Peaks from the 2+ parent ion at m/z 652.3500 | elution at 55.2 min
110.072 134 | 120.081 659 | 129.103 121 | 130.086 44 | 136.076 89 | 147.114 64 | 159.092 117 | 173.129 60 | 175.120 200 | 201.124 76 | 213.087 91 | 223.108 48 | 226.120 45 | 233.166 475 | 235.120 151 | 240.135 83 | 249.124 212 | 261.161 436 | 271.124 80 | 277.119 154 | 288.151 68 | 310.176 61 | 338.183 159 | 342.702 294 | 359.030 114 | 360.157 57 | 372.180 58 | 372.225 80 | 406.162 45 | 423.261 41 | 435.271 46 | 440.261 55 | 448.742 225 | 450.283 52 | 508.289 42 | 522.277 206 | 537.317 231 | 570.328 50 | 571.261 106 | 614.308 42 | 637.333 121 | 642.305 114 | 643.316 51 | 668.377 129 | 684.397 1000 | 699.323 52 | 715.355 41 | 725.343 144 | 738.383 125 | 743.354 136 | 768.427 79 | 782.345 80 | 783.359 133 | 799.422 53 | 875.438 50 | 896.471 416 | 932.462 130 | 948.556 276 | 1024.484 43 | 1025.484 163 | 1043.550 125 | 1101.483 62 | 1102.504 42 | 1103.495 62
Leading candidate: FLFPDPHFKR
Assignment confidence: fairly confident
Modified residues: none; Elemental formula: C65H90N16O13; Precursor mass error: -1.4 ppm; Intensity explained: 51%; Residues the ladder does not order: F1-L2, P6-H7, F8-K9
Peak identities:
mz,ion
110.072,immonium H
120.081,immonium F
175.120,y1+
213.087,internal-PD
233.166,a2+
235.120,internal-PH
261.161,b2+
342.702,y5++
360.157,internal-FPD
448.742,y7++
450.283,y3+
522.277,y8++
684.397,y5+
799.422,y6+
896.471,y7+
1043.550,y8+

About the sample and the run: The biological material was derived from Homo sapiens. Fragmentation = HCD.